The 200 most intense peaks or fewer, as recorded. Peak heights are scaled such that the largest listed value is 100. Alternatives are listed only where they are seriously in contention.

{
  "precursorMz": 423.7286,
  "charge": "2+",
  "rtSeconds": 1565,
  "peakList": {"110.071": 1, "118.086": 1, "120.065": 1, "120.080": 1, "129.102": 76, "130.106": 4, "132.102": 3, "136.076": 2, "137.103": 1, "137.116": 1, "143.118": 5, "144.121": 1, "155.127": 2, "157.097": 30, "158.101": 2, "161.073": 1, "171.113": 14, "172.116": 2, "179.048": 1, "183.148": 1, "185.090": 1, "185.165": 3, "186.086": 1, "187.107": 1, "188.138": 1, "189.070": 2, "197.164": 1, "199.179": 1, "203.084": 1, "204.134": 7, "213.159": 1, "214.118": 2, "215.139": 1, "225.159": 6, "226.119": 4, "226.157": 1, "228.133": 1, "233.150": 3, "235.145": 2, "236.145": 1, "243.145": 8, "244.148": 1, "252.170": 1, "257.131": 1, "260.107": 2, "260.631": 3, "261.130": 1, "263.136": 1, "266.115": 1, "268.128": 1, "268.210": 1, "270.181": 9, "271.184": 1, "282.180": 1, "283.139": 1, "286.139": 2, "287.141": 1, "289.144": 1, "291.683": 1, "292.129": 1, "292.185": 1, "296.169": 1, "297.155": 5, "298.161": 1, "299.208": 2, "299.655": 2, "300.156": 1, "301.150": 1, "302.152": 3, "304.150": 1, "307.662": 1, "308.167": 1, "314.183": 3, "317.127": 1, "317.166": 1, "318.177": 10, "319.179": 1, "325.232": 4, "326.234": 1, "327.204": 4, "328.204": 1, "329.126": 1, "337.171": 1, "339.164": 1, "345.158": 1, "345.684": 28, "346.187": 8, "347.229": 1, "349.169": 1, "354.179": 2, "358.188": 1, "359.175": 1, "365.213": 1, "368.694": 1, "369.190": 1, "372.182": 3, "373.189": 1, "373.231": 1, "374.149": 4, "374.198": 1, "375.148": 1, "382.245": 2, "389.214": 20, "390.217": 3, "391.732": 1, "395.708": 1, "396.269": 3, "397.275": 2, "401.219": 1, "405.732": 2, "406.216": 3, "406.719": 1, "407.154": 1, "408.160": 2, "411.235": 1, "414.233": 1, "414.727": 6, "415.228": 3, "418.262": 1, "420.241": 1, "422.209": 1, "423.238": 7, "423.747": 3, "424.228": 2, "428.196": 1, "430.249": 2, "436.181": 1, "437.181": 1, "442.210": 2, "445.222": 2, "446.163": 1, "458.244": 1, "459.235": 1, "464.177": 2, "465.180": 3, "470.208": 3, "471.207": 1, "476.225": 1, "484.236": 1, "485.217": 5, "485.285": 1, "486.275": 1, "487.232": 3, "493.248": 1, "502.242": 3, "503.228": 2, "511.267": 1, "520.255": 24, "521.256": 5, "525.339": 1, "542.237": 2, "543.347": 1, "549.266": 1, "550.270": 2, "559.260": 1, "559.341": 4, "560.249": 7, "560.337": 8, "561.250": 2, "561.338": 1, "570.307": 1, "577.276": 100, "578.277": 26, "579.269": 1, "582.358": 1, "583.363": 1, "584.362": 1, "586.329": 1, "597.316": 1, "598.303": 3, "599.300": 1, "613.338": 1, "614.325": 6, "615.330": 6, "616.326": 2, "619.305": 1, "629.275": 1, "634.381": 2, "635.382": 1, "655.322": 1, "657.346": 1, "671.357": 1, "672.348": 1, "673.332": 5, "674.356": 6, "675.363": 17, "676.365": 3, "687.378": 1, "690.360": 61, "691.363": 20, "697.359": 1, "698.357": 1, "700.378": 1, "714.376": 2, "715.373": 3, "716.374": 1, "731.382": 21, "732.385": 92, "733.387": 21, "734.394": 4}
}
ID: GVLGMANKG, 99%
PTMs: none | Molecular formula: C35H63N11O11S | Calculated monoisotopic mass: 845.4429 Da | Intensity explained: 59% | Backbone bonds with an ion: 6 of 8 | Order not fixed by the main ion series: G1-V2, K8-G9
Peaks accounted for: y(6) (577.276); a(2) (129.102); y(7) (690.360); b(2) (157.097); y(7) 2+ (345.684); y(6) M+1 (578.277); y(5) (520.255); y(7) M+1 (691.363); y(4) (389.214); LG internal (171.113); y(3) (318.177); b(3) (270.181); y(7) 2+ M+1 (346.187); NK internal (243.145); y(2) (204.134); y(6)-NH3 (560.249); precursor-H2O 2+ (414.727); y(5) M+1 (521.256); y(7)-NH3 (673.332); LG-CO internal (143.118); GMAN internal (374.149); a(2) M+1 (130.106); b(4) (327.204); y(5) 2+ (260.631); VL-CO internal (185.165); precursor-H2O 2+ M+1 (415.228); y(4) M+1 (390.217); LGM internal (302.152); ANK internal (314.183); GM internal (189.070); y(6)-NH3 M+1 (561.250); GMA internal (260.107); a(4) (299.208); b(2) M+1 (158.101); MANK internal (445.222); LG internal M+1 (172.116); y(5)-NH3 (503.228); a(5) (430.249); y(3)-NH3 (301.150); VL internal (213.159); LGMA internal (373.189); VLGM internal (401.219); MAN internal (317.127); b(3) M+1 (271.184); GM-CO internal (161.073); LG-CO internal M+1 (144.121); y(3) M+1 (319.179); y(7)-NH3 2+ (337.171); GMAN internal M+1 (375.148); b(3)-H2O (252.170); y(2)-NH3 (187.107); b(6)-H2O (511.267); NK internal M+1 (244.148); b(5) (458.244); b(4) M+1 (328.204); AN internal (186.086); MA internal (203.084); y(6) 2+ (289.144)

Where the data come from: Experimental condition: run type: standard. For these spectra the fragmentation method was HCD. The sample consists of synthetic peptides.